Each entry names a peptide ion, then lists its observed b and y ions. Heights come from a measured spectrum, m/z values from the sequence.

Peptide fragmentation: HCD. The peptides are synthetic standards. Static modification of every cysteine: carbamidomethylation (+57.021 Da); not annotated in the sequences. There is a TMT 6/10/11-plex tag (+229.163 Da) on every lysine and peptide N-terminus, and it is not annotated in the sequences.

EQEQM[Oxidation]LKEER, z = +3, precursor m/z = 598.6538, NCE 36
[175.119, 670] y1
[304.162, 999] y2
[359.213, 228] b1
[395.735, 76] y4(2+)
[433.204, 76] y3
[452.277, 152] y5(2+)
[487.271, 215] b2
[589.824, 152] y7(2+)
[616.314, 519] b3
[681.379, 139] b7(2+)
[718.374, 101] y9(2+)
[744.373, 303] b4
[745.900, 354] b8(2+)
[790.462, 25] y4
[810.421, 278] b9(2+)
[891.408, 25] b5
[903.546, 25] y5
[1004.492, 13] b6

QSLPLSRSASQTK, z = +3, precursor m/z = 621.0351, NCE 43
[346.711, 10] y4(2+)
[358.229, 709] b1
[376.276, 819] y1
[445.261, 909] b2
[477.323, 430] y2
[503.796, 20] y7(2+)
[547.312, 30] y8(2+)
[549.827, 30] b8(2+)
[558.345, 999] b3
[603.854, 20] y9(2+)
[605.382, 140] y3
[628.862, 20] b10(2+)
[652.380, 200] y10(2+)
[655.398, 60] b4
[692.414, 230] y4
[692.891, 30] b11(2+)
[708.922, 60] y11(2+)
[743.415, 270] b12(2+)
[752.438, 240] y12(2+)
[763.451, 110] y5
[768.482, 170] b5
[850.483, 160] y6
[855.514, 60] b6
[1303.753, 40] y10

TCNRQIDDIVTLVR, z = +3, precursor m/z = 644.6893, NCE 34
[175.119, 519] y1
[274.187, 30] y2
[331.218, 60] b1
[381.200, 250] b4(2+)
[387.271, 40] y3
[445.229, 60] b5(2+)
[488.319, 100] y4
[491.249, 50] b2
[501.771, 50] b6(2+)
[559.285, 689] b7(2+)
[587.388, 160] y5
[605.291, 40] b3
[616.798, 999] b8(2+)
[664.388, 10] y11(2+)
[673.340, 230] b9(2+)
[700.472, 340] y6
[721.410, 10] y12(2+)
[722.874, 190] b10(2+)
[761.393, 10] b4
[773.398, 220] b11(2+)
[801.425, 30] y13(2+)
[815.499, 240] y7
[829.940, 80] b12(2+)
[879.474, 60] b13(2+)
[930.525, 100] y8
[1043.609, 50] y9
[1171.668, 30] y10

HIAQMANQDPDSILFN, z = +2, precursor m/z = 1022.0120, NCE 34
[133.061, 70] y1
[280.129, 190] y2
[393.213, 50] y3
[480.313, 260] b2
[506.297, 10] y4
[551.350, 220] b3
[562.298, 200] b8(2+)
[619.811, 979] b9(2+)
[668.337, 60] b10(2+)
[679.409, 310] b4
[725.851, 290] b11(2+)
[769.367, 360] b12(2+)
[805.409, 60] y7
[810.449, 300] b5
[825.909, 70] b13(2+)
[881.486, 330] b6
[995.529, 220] b7
[1123.588, 230] b8
[1238.615, 999] b9
[1450.695, 50] b11
[1537.727, 20] b12
[1650.811, 20] b13

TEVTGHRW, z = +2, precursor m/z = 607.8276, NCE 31
[331.218, 120] b1
[427.732, 90] b6(2+)
[460.260, 360] b2
[498.257, 110] y3
[505.783, 999] b7(2+)
[555.279, 130] y4
[559.329, 130] b3
[656.326, 130] y5
[660.377, 230] b4
[717.398, 450] b5
[755.395, 270] y6
[854.457, 250] b6
[884.437, 230] y7

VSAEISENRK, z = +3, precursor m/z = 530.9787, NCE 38
[323.714, 855] y3(2+)
[329.239, 330] b1
[376.276, 536] y1
[416.271, 155] b2
[487.308, 268] b3
[488.293, 484] y6(2+)
[608.330, 93] b9(2+)
[616.350, 999] b4
[631.849, 288] y9(2+)
[646.420, 72] y3
[729.434, 247] b5
[816.466, 144] b6
[862.494, 72] y5
[945.509, 134] b7

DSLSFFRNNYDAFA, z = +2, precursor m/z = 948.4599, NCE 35
[237.123, 100] y2
[345.197, 430] b1
[432.229, 190] b2
[541.795, 100] b7(2+)
[545.313, 160] b3
[598.817, 40] b8(2+)
[632.345, 220] b4
[655.838, 80] b9(2+)
[737.370, 70] b10(2+)
[779.414, 220] b5
[794.883, 999] b11(2+)
[830.402, 190] b12(2+)
[903.936, 100] b13(2+)
[926.482, 100] b6
[1117.506, 40] y9
[1351.607, 40] y11
[1551.723, 40] y13

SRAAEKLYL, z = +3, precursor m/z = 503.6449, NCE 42
[132.102, 321] y1
[237.155, 892] b2(2+)
[272.674, 107] b3(2+)
[295.165, 928] y2
[308.192, 71] b4(2+)
[317.202, 250] b1
[372.714, 999] b5(2+)
[544.340, 107] b3
[551.343, 428] b6(2+)
[596.866, 606] y8(2+)
[607.885, 250] b7(2+)
[615.378, 143] b4
[744.420, 928] b5
[765.507, 250] y4
[894.550, 71] y5
[965.587, 71] y6
[1036.624, 143] y7

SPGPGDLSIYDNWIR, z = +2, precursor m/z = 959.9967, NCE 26
[175.119, 170] y1
[288.203, 30] y2
[317.202, 859] b1
[414.255, 10] b2
[471.276, 100] b3
[474.282, 30] y3
[588.325, 709] y4
[625.351, 20] b5
[703.352, 40] y5
[724.862, 50] y12(2+)
[740.378, 490] b6
[753.373, 30] y13(2+)
[801.899, 999] y14(2+)
[853.462, 60] b7
[866.416, 70] y6
[940.494, 50] b8
[1053.578, 80] b9
[1066.532, 90] y8
[1179.616, 430] y9
[1216.641, 30] b10
[1331.668, 430] b11
[1445.711, 50] b12
[1448.717, 70] y12
[1505.738, 50] y13
[1602.791, 480] y14
[1631.790, 30] b13
[1744.874, 40] b14

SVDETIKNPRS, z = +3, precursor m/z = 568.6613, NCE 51
[106.050, 10] y1
[262.151, 20] y2
[317.202, 390] b1
[359.204, 230] y3
[416.271, 220] b2
[473.247, 90] y4
[531.298, 999] b3
[616.369, 40] b7(2+)
[660.340, 519] b4
[673.390, 20] b8(2+)
[761.388, 340] b5
[874.472, 60] b6
[1288.706, 40] y9